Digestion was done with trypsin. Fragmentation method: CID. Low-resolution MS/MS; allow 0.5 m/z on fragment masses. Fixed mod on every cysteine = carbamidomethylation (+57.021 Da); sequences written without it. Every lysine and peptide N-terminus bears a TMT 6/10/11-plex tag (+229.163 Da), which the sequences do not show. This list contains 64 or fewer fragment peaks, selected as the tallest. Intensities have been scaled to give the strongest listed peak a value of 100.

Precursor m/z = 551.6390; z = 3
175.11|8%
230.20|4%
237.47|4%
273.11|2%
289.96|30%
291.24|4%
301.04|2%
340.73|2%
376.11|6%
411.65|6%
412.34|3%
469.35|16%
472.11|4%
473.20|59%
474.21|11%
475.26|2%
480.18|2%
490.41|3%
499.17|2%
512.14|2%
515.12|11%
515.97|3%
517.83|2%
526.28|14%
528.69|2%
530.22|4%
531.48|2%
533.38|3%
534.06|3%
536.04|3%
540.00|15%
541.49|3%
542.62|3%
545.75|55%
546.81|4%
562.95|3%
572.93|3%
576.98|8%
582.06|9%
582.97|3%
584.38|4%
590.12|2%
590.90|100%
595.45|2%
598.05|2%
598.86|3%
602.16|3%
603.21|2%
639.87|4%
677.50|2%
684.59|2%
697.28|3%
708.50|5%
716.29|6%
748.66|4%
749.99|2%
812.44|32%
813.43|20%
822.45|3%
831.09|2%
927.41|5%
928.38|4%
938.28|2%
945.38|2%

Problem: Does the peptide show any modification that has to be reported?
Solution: None to report.

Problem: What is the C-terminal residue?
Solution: Lysine (K).

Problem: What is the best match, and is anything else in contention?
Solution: IHDINDNEPK (0.99)

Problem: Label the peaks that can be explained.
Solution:
mz,ion
590.90,b8 2+
473.20,y2
545.75,p-H2O 3+
469.35,b6 2+
526.28,b7 2+
474.21,y2 13C
582.06,b8-H2O 2+ or b8-NH3 2+
376.11,y1
411.65,b5 2+
716.29,y4
708.50,b4
602.16,y3
822.45,b5
480.18,b2
945.38,y6

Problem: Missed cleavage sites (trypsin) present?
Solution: Count: 0.